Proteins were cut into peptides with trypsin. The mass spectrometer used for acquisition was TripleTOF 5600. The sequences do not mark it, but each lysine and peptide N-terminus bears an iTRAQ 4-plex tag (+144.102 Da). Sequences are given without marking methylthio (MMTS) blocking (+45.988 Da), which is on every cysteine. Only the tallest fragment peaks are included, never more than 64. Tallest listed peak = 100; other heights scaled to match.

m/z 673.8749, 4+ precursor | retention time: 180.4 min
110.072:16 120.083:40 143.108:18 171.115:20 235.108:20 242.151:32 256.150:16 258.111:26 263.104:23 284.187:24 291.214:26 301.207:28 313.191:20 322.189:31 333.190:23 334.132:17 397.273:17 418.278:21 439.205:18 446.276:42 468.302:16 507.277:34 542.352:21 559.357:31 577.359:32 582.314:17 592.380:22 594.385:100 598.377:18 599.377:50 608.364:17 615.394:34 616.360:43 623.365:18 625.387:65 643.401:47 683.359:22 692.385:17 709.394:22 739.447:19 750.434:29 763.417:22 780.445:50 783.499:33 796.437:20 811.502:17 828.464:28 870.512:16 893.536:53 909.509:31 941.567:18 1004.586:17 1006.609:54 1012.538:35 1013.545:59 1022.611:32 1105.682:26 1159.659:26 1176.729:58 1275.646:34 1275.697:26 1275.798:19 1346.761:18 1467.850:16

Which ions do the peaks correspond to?
291.214: y1; 594.385: y3; 780.445: y5; 893.536: y6; 1006.609: y7; 1105.682: y8; 1176.729: y9; 1275.798: y10; 301.207: b1; 542.352: b4; 643.401: b5; 811.502: b7; 1013.545: b9; 507.277: b9++; 1275.646: b11; 577.359: y3-NH3; 692.385: y4-NH3; 763.417: y5-NH3; 397.273: b2-NH3; 468.302: b3-NH3; 625.387: b5-H2O; 783.499: a7; 235.108: int(DF-CO); 242.151: int(LAG); 263.104: int(DF); 120.083: imm F

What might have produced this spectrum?
RLAGTPASDFDAAVAVLIADFRK
Confidence: 99%

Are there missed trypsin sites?
2: after R1 and R22.

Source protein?
Transketolase (tkt-2, B7JBD0), residues 327 to 349.